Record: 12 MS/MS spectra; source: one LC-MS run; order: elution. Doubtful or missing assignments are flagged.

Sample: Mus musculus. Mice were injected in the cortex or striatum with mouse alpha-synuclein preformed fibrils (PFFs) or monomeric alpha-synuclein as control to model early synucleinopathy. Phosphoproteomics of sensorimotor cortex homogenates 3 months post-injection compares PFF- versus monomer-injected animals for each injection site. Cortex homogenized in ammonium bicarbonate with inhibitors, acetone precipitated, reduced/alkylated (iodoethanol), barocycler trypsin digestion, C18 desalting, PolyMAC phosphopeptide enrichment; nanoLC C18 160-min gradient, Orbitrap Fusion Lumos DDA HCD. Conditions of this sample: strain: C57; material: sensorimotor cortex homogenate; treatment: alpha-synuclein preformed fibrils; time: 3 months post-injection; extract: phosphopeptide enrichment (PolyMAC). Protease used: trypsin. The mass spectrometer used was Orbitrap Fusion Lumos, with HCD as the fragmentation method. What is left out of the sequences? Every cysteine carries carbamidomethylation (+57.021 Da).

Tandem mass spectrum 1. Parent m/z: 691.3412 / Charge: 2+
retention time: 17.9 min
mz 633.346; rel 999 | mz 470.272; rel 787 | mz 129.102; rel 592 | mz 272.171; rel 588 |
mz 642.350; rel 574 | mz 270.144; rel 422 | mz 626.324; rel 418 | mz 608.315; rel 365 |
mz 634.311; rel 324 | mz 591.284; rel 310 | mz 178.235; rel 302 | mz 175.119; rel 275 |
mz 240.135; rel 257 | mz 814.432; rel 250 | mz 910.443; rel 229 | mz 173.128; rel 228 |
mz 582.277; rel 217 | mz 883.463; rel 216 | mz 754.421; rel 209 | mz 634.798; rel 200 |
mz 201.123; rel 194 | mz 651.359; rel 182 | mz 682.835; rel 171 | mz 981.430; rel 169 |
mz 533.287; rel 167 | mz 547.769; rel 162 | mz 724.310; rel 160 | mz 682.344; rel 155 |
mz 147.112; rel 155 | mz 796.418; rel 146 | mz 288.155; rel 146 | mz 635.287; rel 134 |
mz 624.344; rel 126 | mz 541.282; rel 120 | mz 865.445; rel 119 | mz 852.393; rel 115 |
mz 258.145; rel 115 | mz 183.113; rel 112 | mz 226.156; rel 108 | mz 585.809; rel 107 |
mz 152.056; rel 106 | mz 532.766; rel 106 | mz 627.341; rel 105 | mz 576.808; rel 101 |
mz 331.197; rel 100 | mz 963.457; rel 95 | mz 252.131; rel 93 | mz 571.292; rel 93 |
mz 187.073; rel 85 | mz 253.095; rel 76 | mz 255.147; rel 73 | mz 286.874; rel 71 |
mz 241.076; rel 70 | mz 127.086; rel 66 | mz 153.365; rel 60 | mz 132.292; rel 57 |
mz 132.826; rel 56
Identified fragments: 175.119 = y(1) +R, 272.171 = y(2) +P, 470.272 = y(4) +PT, 724.310 = y(6) +S[+79.9663]S, 852.393 = y(7) +K, 981.430 = y(8) +E, 547.769 = y(9)²⁺ +L, 591.284 = y(10)²⁺ +S, 634.798 = y(11)²⁺ +S, 201.123 = b(2) +LS, 288.155 = b(3) +S, 255.147 = y(2)-NH3, 626.324 = y(6)-H3PO4, 754.421 = y(7)-H3PO4, 883.463 = y(8)-H3PO4, 582.277 = y(10)-H2O²⁺, 585.809 = y(11)-H3PO4²⁺, 183.113 = b(2)-H2O, 270.144 = b(3)-H2O, 814.432 = b(8)-H3PO4, 173.128 = a(2), 642.350 = parent-H3PO4²⁺, 240.135 = internal-EK-H2O, 258.145 = internal-EK
Assignment: LSSLEKS[+79.9663]SPTPR (more likely than not); or LSSLEKSS[+79.9663]PTPR (less likely)
Positional isomers that this scan does not fully resolve.
Source protein: Elongation factor 1-delta (Eef1d, P57776)

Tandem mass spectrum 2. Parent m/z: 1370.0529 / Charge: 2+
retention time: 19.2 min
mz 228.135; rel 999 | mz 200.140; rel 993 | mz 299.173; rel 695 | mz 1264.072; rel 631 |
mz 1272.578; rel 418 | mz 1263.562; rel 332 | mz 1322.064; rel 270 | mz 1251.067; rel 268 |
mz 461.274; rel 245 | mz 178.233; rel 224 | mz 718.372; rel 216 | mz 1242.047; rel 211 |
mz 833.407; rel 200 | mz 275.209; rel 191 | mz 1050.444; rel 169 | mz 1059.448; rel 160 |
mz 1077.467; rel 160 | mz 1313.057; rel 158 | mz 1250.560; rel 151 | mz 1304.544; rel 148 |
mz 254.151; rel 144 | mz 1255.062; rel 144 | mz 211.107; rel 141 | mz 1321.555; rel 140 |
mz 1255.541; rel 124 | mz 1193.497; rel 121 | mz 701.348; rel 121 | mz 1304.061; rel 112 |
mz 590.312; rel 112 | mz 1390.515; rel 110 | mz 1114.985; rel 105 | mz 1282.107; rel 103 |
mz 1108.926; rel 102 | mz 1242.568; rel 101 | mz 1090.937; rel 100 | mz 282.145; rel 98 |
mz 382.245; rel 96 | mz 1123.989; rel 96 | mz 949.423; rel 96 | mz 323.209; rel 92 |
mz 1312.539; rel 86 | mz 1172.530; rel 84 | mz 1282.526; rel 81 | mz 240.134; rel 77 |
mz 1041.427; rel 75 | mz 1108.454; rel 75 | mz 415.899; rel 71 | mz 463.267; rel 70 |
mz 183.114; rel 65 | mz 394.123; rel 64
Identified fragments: 275.209 = y(2) +KK, 461.274 = y(4) +GE, 590.312 = y(5) +E, 718.372 = y(6) +Q, 833.407 = y(7) +D, 1077.467 = y(9) +ED, 1321.555 = y(11) +ED, 228.135 = b(2) +NL, 299.173 = b(3) +A, 701.348 = y(6)-NH3, 1059.448 = y(9)-H2O, 211.107 = b(2)-NH3, 282.145 = b(3)-NH3, 1090.937 = b(20)-H3PO4²⁺, 200.140 = a(2), 254.151 = internal-PGV, 382.245 = internal-KPGV
Assignment: NLAKPGVTSTS[+79.9663]DS[+79.9663]EDEDDQEGEKK (less likely); or NLAKPGVTS[+79.9663]TSDS[+79.9663]EDEDDQEGEKK (less likely); or NLAKPGVTS[+79.9663]TS[+79.9663]DSEDEDDQEGEKK (less likely); or NLAKPGVTST[+79.9663]SDS[+79.9663]EDEDDQEGEKK (less likely)
Positional isomers that this scan does not fully resolve.

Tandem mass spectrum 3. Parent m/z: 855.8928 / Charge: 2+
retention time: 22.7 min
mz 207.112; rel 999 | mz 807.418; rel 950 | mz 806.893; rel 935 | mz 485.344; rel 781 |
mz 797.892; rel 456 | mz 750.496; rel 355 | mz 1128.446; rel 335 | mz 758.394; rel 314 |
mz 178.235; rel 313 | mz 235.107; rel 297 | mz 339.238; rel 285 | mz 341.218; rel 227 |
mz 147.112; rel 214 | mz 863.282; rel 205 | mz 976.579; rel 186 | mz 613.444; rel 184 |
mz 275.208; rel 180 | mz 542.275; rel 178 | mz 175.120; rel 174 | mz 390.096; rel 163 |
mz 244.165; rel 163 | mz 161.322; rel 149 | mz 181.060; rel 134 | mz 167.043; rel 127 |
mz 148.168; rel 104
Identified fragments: 147.112 = y(1) +K, 275.208 = y(2) +K, 485.344 = y(4) +PL, 613.444 = y(5) +K, 750.496 = y(6) +H, 235.107 = b(2) +SF, 1128.446 = b(10)-H3PO4, 207.112 = a(2), 806.893 = parent-H3PO4²⁺, 339.238 = internal-KPL
Assignment: SFES[+79.9663]DAEDHKPLKK (highly likely); or S[+79.9663]FESDAEDHKPLKK (less likely)
Positional isomers that this scan does not fully resolve.
Elemental formula: C71H112N19O28P
Calculated monoisotopic mass: 1709.7662 Da
Matched intensity: 54%
Backbone bonds with an ion: 6 of 13
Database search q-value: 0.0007
Source protein: Isoform 3 of Neuronal cell adhesion molecule (Nrcam, Q810U4-3)
Order not shown by the fragments: S1-F2, E3-D8, P11-L12

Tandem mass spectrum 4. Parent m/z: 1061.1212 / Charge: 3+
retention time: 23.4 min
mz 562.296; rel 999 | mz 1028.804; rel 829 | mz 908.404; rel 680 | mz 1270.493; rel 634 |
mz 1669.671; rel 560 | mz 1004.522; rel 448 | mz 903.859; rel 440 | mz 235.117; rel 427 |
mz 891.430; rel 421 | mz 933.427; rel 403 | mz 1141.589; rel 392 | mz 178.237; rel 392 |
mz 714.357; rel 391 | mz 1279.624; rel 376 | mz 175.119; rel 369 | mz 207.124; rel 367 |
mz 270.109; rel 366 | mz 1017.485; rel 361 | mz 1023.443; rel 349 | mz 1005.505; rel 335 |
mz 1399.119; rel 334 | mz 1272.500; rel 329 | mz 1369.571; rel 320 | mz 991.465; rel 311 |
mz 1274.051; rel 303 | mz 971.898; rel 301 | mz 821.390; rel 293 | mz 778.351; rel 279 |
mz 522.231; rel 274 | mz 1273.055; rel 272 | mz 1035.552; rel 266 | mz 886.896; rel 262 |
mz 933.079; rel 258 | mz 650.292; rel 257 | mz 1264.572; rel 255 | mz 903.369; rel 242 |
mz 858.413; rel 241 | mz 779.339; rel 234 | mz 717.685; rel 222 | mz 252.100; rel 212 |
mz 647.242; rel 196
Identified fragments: 175.119 = y(1) +R, 562.296 = y(5), 821.390 = y(8) +SGD, 908.404 = y(9) +S, 1023.443 = y(10) +D, 1270.493 = y(12) +SC, 1369.571 = y(13) +V, 1399.119 = y(24)²⁺, 522.231 = b(5), 650.292 = b(6) +Q, 778.351 = b(7) +Q, 891.430 = b(8) +L, 1004.522 = b(9) +L, 1141.589 = b(10) +H, 903.369 = y(17)-H3PO4²⁺, 971.898 = y(18)-H3PO4²⁺, 270.109 = b(3)-H2O
Assignment: [+42.0106]-ASSPHQQLLHHHS[+79.9663]TEVSCDSSGDSNSVR (more likely than not); or [+42.0106]-ASSPHQQLLHHHST[+79.9663]EVSCDSSGDSNSVR (less likely)
Positional isomers that this scan does not fully resolve.
Source protein: Adenylate cyclase type 9 (Adcy9, P51830)

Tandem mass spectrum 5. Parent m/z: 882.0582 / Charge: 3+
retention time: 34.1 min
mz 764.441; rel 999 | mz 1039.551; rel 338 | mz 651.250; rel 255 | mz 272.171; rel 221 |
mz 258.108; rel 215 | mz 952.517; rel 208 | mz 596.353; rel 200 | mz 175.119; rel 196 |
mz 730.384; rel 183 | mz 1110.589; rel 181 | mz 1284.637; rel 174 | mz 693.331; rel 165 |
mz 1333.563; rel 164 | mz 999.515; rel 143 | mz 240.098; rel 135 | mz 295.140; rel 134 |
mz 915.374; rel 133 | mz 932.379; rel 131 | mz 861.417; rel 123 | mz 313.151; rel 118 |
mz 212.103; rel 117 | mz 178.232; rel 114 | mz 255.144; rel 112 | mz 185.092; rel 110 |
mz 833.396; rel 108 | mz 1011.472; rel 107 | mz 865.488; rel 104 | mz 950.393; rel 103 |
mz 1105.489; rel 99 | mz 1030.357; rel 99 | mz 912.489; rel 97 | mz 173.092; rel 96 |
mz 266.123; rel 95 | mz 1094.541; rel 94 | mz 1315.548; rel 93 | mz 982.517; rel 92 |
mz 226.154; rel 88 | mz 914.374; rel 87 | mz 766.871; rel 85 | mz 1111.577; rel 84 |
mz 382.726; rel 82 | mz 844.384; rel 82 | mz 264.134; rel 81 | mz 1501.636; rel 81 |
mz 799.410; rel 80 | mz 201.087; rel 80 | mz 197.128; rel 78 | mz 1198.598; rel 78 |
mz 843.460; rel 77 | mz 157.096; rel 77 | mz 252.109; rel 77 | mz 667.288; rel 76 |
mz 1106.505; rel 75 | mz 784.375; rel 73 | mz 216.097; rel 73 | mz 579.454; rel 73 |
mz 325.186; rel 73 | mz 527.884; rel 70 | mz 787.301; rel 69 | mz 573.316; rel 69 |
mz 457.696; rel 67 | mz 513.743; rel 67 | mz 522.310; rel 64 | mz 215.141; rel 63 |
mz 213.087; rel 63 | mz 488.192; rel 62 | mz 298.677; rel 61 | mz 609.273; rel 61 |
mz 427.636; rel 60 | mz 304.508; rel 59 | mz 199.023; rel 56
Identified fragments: 175.119 = y(1) +R, 272.171 = y(2) +P, 596.353 = y(5) +PNL, 298.677 = y(5)²⁺, 764.441 = y(7) +PA, 382.726 = y(7)²⁺, 865.488 = y(8) +T, 952.517 = y(9) +S, 1039.551 = y(10) +S, 1110.589 = y(11) +A, 1284.637 = y(13) +SS, 252.109 = b(2) +NH, 255.144 = y(2)-NH3, 651.250 = b(6)-H3PO4, 950.393 = b(9)-H3PO4, 1030.357 = b(9)-H2O, 295.140 = internal-PSQ-H2O, 313.151 = internal-PSQ, 325.186 = internal-PNL
Assignment: NHDSS[+79.9663]QPTTPSQSSASSTPAPNLPR (about even); or NHDS[+79.9663]SQPTTPSQSSASSTPAPNLPR (less likely); or NHDSSQPTT[+79.9663]PSQSSASSTPAPNLPR (less likely)
Positional isomers that this scan does not fully resolve.
Source protein: Multivesicular body subunit 12B (Mvb12b, Q6KAU4)

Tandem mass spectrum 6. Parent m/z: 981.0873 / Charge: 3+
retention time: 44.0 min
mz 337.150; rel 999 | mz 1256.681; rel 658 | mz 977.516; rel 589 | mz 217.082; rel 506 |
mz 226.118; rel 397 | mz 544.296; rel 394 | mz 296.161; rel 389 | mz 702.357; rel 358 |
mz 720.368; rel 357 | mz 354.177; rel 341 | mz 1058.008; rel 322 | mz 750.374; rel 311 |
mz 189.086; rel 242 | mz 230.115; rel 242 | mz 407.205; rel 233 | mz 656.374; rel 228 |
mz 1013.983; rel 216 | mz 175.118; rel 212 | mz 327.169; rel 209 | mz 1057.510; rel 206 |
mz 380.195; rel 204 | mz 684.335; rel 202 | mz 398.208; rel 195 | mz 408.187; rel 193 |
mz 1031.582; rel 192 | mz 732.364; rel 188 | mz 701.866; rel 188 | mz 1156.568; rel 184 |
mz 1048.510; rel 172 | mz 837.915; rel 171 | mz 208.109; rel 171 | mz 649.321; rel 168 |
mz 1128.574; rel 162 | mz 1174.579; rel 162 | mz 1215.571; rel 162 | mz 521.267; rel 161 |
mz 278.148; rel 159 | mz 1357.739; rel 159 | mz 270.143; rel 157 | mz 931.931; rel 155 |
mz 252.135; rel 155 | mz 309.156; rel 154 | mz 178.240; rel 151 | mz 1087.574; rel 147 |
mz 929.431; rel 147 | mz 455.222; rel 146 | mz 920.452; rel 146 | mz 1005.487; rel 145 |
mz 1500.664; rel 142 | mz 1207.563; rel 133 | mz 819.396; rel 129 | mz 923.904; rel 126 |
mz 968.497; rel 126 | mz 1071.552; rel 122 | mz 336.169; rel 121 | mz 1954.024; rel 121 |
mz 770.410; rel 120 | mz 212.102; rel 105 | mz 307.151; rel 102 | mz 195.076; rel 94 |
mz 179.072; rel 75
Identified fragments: nothing assigned
Assignment: unidentified
Part of the spectrum fits: QPQAPPTPQQTPATQTQGLPTQAQATPQHQQQHLLK/4 at m/z 981.76, with 226.118 = b(2), 354.177 = b(3), 720.368 = b(7), 1174.579 = b(11), 1256.681 = y(10), 1357.739 = y(11), 1954.024 = y(17)

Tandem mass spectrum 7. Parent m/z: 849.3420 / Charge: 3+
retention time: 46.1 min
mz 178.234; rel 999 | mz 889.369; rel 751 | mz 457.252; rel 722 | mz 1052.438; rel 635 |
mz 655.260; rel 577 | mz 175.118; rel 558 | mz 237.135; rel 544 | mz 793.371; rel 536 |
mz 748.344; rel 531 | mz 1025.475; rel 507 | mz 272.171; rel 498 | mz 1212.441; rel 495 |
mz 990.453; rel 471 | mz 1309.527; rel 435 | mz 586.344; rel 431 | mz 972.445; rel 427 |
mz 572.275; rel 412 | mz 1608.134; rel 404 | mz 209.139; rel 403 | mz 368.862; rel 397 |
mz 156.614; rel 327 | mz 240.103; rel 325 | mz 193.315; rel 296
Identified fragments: 175.118 = y(1) +R, 272.171 = y(2) +P, 457.252 = y(4) +AN, 572.275 = y(5) +D, 889.369 = y(8) +DSD, 1052.438 = y(9) +Y, 1212.441 = y(10) +C, 1309.527 = y(11) +P, 655.260 = y(11)²⁺
Assignment: GS[+79.9663]QVTHSSLEMPCYDSDDANPR (about even); or GSQVT[+79.9663]HSSLEMPCYDSDDANPR (less likely); or GSQVTHSS[+79.9663]LEMPCYDSDDANPR (less likely); or GSQVTHS[+79.9663]SLEMPCYDSDDANPR (less likely)
Positional isomers that this scan does not fully resolve.
Source protein: Neuron navigator 1 (Nav1, Q8CH77)

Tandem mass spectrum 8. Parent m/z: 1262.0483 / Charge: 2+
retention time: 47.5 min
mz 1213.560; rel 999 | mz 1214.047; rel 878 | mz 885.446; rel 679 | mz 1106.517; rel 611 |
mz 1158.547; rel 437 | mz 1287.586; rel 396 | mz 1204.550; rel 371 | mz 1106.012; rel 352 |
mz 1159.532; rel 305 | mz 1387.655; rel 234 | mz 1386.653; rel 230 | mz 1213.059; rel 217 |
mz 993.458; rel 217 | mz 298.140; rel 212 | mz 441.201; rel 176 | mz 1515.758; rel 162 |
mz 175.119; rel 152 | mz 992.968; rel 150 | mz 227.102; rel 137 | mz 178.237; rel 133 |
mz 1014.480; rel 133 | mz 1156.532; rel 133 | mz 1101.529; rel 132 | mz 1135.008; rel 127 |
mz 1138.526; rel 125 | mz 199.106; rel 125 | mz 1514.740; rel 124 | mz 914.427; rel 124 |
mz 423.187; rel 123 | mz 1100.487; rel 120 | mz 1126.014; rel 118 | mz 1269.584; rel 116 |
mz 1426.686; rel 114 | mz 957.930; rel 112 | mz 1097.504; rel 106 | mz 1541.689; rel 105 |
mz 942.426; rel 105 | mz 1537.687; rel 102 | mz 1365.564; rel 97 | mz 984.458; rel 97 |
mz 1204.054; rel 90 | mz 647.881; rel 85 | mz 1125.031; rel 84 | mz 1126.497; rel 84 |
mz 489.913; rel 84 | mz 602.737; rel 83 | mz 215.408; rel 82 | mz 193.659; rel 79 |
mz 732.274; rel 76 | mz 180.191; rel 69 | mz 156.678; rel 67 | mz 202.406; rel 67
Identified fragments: 175.119 = y(1) +R, 885.446 = y(7), 1014.480 = y(8) +E, 1101.529 = y(9) +S, 1158.547 = y(10) +G, 1287.586 = y(11) +E, 1386.653 = y(12) +V, 1514.740 = y(13) +K, 441.201 = b(4), 1365.564 = b(13), 1269.584 = y(11)-H2O, 914.427 = y(17)-NH3²⁺, 992.968 = y(19)-H3PO4²⁺, 1106.012 = y(21)-H3PO4²⁺, 1156.532 = y(22)-H3PO4²⁺, 423.187 = b(4)-H2O, 1138.526 = b(12)-H3PO4, 1126.014 = b(22)-H3PO4²⁺, 1213.059 = parent-H3PO4²⁺, 298.140 = internal-PEA, 1106.517 = y(21)-H3PO4²⁺ 13C, 1387.655 = y(12) 13C
Assignment: [+42.0106]-ATPEAS[+79.9663]GSGEKVEGSEPSVTYYR (more likely than not); or [+42.0106]-ATPEASGS[+79.9663]GEKVEGSEPSVTYYR (less likely)
Positional isomers that this scan does not fully resolve.
Source protein: Cytochrome b5 type B (Cyb5b, Q9CQX2)

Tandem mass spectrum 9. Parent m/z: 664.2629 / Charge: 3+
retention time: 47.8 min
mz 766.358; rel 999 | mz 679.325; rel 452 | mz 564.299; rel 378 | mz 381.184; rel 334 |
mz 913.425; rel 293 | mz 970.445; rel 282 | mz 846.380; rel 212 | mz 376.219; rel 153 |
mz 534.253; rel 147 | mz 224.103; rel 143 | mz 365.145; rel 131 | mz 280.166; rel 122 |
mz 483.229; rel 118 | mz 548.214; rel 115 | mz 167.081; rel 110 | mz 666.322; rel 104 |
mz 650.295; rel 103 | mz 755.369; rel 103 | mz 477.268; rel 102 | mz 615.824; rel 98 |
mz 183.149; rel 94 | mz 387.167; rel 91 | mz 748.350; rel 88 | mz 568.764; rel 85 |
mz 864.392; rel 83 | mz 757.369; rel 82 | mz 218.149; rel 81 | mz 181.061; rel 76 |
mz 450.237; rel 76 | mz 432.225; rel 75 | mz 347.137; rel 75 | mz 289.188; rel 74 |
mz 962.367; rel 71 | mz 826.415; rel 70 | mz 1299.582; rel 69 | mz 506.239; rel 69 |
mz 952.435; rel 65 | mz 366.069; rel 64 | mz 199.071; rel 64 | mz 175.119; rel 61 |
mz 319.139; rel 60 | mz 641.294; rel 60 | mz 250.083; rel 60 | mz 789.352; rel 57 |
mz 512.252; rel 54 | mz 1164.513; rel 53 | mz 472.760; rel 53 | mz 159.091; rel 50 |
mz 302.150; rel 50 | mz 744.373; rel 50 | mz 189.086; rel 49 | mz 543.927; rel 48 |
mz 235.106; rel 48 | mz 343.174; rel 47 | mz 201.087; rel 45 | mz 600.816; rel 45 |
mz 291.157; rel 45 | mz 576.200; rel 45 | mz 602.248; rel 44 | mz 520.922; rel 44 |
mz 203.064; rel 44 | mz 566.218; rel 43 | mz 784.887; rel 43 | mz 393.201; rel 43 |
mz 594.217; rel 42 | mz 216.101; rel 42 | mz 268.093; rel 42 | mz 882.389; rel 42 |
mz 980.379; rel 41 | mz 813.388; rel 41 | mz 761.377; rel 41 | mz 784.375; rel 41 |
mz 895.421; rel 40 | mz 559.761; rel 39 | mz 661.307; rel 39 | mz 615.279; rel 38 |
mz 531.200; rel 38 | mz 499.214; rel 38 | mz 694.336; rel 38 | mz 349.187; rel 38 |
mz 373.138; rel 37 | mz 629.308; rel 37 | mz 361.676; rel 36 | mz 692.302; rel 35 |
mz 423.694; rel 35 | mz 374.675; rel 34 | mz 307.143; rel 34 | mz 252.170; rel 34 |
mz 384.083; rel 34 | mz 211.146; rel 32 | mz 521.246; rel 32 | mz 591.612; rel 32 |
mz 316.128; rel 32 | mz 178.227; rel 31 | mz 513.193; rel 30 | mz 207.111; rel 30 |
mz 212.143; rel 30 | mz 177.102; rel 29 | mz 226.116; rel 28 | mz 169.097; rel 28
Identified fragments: 218.149 = y(2) +AK, 289.188 = y(3) +A, 376.219 = y(4) +S, 477.268 = y(5) +T, 564.299 = y(6) +S, 679.325 = y(7) +D, 766.358 = y(8) +S, 913.425 = y(9) +F, 970.445 = y(10) +G, 534.253 = y(11)²⁺ +P, 384.083 = b(3) +ESS[+79.9663], 594.217 = b(5) +PL, 748.350 = y(8)-H2O, 374.675 = y(8)-H2O²⁺, 895.421 = y(9)-H2O, 952.435 = y(10)-H2O, 568.764 = y(12)-H3PO4²⁺, 1299.582 = y(13)-H3PO4, 650.295 = y(13)-H3PO4²⁺, 755.369 = y(15)-H3PO4²⁺, 199.071 = b(2)-H2O, 366.069 = b(3)-H2O, 980.379 = b(9)-H3PO4, 189.086 = a(2), 566.218 = a(5), 183.149 = internal-PL-CO, 203.064 = internal-SD, 207.111 = internal-FS-CO, 211.146 = internal-PL, 235.106 = internal-FS, 302.150 = internal-PGF
Assignment: ESS[+79.9663]PLYS[+79.9663]PGFSDSTSAAK (more likely than not); or ES[+79.9663]SPLYS[+79.9663]PGFSDSTSAAK (less likely)
Positional isomers that this scan does not fully resolve.
Source protein: Microtubule-associated protein 1B (Map1b, P14873)

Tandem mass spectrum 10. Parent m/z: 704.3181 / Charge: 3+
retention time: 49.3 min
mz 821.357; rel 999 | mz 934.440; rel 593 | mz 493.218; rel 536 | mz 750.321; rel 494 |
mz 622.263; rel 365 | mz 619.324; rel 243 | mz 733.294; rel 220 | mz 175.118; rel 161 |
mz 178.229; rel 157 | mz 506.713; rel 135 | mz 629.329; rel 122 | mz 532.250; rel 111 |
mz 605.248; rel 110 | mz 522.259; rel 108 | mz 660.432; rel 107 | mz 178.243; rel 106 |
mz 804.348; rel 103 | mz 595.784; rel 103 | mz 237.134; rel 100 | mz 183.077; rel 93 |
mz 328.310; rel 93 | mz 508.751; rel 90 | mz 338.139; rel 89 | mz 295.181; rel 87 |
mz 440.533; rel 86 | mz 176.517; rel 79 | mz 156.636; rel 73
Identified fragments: 175.118 = y(1) +R, 493.218 = y(4) +GCT, 622.263 = y(5) +E, 750.321 = y(6) +Q, 821.357 = y(7) +A, 934.440 = y(8) +L, 733.294 = y(6)-NH3, 532.250 = y(9)-H2O²⁺, 506.713 = b(8)-H2O²⁺
Assignment: RKTS[+79.9663]DFNTFLAQEGCTR (about even); or RKT[+79.9663]SDFNTFLAQEGCTR (less likely); or RKTSDFNT[+79.9663]FLAQEGCTR (less likely)
Positional isomers that this scan does not fully resolve.
Source protein: Cysteine and histidine-rich domain-containing protein 1 (Chordc1, Q9D1P4)

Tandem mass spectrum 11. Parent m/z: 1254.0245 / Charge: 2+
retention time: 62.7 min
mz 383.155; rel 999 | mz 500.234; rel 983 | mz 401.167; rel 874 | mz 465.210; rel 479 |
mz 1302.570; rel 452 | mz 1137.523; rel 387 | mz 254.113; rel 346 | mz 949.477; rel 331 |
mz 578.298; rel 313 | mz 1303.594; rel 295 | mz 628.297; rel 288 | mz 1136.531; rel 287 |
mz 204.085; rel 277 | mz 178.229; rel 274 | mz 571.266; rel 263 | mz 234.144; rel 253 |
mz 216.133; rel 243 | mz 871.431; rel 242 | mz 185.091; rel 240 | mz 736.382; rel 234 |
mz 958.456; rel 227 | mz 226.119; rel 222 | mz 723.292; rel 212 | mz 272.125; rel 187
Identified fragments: 234.144 = y(2) +SK, 465.210 = y(4) +CA, 578.298 = y(5) +L, 1136.531 = y(11), 185.091 = b(2) +[+42.0106]-AA, 272.125 = b(3) +S, 401.167 = b(4) +E, 500.234 = b(5) +V, 571.266 = b(6) +A, 628.297 = b(7) +G, 216.133 = y(2)-H2O, 254.113 = b(3)-H2O, 383.155 = b(4)-H2O
Assignment: [+42.0106]-AASEVAGLGAGT[+79.9663]PS[+79.9663]PSESSALCASK (about even); or [+42.0106]-AASEVAGLGAGTPS[+79.9663]PSES[+79.9663]SALCASK (less likely); or [+42.0106]-AASEVAGLGAGT[+79.9663]PSPSES[+79.9663]SALCASK (less likely)
Positional isomers that this scan does not fully resolve.

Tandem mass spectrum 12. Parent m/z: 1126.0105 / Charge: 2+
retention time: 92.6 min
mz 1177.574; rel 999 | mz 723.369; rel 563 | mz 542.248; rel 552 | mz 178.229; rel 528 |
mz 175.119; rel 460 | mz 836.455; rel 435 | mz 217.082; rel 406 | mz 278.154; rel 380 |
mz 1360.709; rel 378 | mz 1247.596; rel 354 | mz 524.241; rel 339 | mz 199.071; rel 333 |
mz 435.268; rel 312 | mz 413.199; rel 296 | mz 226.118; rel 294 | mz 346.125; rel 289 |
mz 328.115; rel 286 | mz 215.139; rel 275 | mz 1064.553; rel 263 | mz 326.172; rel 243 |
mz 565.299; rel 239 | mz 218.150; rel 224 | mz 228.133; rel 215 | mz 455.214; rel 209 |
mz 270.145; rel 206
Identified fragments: 278.154 = y(2) +MK, 565.299 = y(5) +SSI, 723.369 = y(7) +GT, 836.455 = y(8) +L, 1177.574 = y(11) +PDE, 217.082 = b(2) +ES, 346.125 = b(3) +E, 199.071 = b(2)-H2O, 328.115 = b(3)-H2O, 542.248 = b(5)-H2O, 215.139 = internal-LT, 455.214 = internal-PDEL
Assignment: ESELTFSLS[+79.9663]PDELGTSSIMK (about even); or ESELTFS[+79.9663]LSPDELGTSSIMK (less likely); or ESELT[+79.9663]FSLSPDELGTSSIMK (less likely)
Positional isomers that this scan does not fully resolve.
Source protein: Vacuolar protein sorting 13D (Vps13d, B1ART2)